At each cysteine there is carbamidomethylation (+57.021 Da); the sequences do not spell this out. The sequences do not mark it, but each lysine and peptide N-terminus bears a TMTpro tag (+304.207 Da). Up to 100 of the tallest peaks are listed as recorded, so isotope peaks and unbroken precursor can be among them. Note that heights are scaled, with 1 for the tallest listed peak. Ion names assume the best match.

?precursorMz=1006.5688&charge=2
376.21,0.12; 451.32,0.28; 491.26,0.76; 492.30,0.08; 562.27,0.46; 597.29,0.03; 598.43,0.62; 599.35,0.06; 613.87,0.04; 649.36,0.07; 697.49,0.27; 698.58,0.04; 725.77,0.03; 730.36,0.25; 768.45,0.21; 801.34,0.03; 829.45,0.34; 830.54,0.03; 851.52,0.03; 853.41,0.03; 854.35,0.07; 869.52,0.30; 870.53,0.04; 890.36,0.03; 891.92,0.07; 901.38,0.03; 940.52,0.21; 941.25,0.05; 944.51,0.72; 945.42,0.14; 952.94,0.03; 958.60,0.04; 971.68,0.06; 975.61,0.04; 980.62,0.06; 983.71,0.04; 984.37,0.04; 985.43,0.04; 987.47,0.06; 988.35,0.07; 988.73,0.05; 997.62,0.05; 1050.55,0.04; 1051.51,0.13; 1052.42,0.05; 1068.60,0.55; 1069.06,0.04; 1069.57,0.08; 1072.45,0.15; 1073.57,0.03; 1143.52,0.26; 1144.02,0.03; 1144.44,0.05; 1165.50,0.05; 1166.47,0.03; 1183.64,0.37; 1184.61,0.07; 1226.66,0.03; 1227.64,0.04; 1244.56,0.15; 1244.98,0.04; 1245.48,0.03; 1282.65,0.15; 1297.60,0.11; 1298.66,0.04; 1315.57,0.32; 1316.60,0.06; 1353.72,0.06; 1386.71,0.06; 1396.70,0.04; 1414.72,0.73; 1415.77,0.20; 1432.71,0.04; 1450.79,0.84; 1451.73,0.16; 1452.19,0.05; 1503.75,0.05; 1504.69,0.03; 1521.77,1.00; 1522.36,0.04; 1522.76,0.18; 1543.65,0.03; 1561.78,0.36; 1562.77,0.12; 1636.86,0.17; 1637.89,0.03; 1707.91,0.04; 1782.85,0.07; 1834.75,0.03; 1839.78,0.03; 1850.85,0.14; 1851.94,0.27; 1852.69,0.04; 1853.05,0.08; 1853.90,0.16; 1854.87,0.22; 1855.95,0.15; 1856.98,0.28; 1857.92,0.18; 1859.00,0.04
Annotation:
451.32  y1
598.43  y2
697.49  y3
768.45  y4
869.52  y5
940.52  y6
1068.60  y7
1183.64  y8
1282.65  y9
1353.72  y10
1450.79  y11
1521.77  y12
1636.86  y13
376.21  b1
491.26  b2
562.27  b3
730.36  b5
829.45  b6
944.51  b7
1072.45  b8
1143.52  b9
1244.56  b10
1315.57  b11
1414.72  b12
1561.78  b13
851.52  y5-H2O
1050.55  y7-H2O
1051.51  y7-NH3
1432.71  y11-H2O
1503.75  y12-H2O
1226.66  b10-H2O
1227.64  b10-NH3
1297.60  b11-H2O
1396.70  b12-H2O
1386.71  a12
997.62  precursor-H2O(2+)
492.30  b2 iso1
599.35  y2 iso1
698.58  y3 iso1
830.54  b6 iso1
870.53  y5 iso1
945.42  b7 iso1
1052.42  y7-NH3 iso1
1073.57  b8 iso1
1184.61  y8 iso1
1316.60  b11 iso1
1415.77  b12 iso1
1451.73  y11 iso1
1504.69  y12-H2O iso1
1562.77  b13 iso1
1637.89  y13 iso1
Matches:
1) ADAPAVDQATAVFK: 99%
Modified residues: only the fixed ones
Formula: C78[13C]14H148N18[15N]4O27
Mass error: -0.2 ppm
Source protein: serine-type D-Ala-D-Ala carboxypeptidase (KY5_3489c, A0A291QAI1)
Residues: 423-436

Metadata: The sample analysed here came from Streptomyces formicae. Enzyme used for proteolysis: trypsin. The instrument was Orbitrap Eclipse, and the fragmentation method was CID. Fragment tolerance: 0.5 m/z.